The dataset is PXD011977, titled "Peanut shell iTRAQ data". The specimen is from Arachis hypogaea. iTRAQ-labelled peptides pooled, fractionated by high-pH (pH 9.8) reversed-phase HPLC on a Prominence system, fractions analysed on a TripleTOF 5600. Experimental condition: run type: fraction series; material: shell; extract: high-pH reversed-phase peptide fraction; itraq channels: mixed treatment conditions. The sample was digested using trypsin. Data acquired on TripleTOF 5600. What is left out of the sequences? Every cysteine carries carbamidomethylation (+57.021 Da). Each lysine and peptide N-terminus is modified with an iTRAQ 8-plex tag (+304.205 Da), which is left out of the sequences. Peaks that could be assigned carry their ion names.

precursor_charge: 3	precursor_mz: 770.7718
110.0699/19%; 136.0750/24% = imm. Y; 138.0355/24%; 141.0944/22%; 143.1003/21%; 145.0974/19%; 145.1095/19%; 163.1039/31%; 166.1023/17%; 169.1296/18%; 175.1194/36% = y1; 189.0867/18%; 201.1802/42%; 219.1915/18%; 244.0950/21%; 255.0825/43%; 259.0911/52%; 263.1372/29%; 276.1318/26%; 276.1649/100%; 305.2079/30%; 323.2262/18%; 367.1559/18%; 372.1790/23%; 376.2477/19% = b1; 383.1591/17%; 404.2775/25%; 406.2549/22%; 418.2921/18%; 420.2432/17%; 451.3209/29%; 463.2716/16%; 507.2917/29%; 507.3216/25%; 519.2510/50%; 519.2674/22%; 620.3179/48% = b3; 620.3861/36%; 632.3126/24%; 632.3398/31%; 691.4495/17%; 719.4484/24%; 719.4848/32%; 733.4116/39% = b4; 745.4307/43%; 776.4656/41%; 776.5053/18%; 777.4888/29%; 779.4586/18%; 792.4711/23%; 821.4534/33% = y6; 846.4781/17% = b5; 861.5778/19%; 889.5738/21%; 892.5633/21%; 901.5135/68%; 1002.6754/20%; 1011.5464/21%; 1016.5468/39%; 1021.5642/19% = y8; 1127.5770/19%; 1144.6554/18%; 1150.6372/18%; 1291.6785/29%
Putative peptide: AEDILTTLQSLELIQYR
Conf.: 0.90
Mods: only the fixed ones
Calculated mass: 2309.2785 Da
Species: Arachis hypogaea
Observed mass: 2309.294 Da
Order not shown by the fragments: E2-D3, T6-Q9, S10-L11, E12-Y16